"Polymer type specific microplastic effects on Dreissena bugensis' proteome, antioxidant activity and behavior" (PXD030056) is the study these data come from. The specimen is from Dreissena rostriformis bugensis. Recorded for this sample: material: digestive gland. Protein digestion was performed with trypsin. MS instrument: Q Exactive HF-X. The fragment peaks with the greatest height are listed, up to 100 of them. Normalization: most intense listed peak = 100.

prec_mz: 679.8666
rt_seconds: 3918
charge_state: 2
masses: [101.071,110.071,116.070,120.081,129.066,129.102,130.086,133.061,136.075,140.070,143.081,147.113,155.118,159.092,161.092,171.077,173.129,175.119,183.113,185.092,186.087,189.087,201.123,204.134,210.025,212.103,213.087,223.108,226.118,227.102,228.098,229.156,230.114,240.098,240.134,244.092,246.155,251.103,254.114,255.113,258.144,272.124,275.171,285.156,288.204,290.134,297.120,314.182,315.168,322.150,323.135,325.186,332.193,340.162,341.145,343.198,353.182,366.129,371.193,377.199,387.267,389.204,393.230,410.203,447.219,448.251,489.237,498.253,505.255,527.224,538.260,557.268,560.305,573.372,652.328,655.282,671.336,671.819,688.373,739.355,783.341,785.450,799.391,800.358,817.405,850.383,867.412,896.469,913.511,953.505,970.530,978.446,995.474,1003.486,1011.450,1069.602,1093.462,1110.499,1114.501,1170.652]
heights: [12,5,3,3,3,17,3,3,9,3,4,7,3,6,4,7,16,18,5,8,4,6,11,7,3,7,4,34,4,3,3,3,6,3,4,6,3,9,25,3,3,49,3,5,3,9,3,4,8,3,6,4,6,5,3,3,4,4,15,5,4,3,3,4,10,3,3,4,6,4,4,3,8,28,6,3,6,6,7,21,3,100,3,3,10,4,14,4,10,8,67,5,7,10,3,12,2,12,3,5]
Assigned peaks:
101.071,immonium Q
161.092,a2
171.077,b2-H2O
173.129,int. TV-CO
175.119,y1
183.113,int. TV-H2O
185.092,int. PD-CO
186.087,int. GQ
189.087,b2
201.123,int. TV
213.087,int. PD
226.118,int. QP
240.134,int. TVG-H2O
258.144,int. TVG
272.124,b3-H2O
285.156,int. VGQ
288.204,y2
290.134,b3
341.145,int. QPD
371.193,b4-H2O
389.204,b4
393.230,y7^2
448.251,y8-H2O^2
498.253,int. PDSVV
573.372,y5
671.336,b7
785.450,y7
913.511,y8
953.505,y9-NH3
970.530,y9
1069.602,y10
1170.652,y11
Ranked matches:
#1 STTVGQPDSVVIR | 0.99
Modifications: none
Formula: C57H99N17O21
Calculated mass: 1357.7201 Da
Mass error: -1.1 ppm
Share of listed intensity explained: 51%
Cleavages seen: 9 of 12
From protein: Lipocalin/cytosolic fatty-acid binding domain-containing protein (DPMN_171383, A0A9D4IFI8)
Residues: 98-110
Observed mass: 1357.719 Da
Order not shown by the fragments: S1-T2, S9-V11
Looks chimeric with: SYDQQSFQMAR, charge 2, m/z 680.80; its peaks: y2 246.155, b2 251.103, b3 366.129, y3 377.199, y4 505.255, y5 652.328, y6 739.355, y7 867.412, y8 995.474, y9 1110.499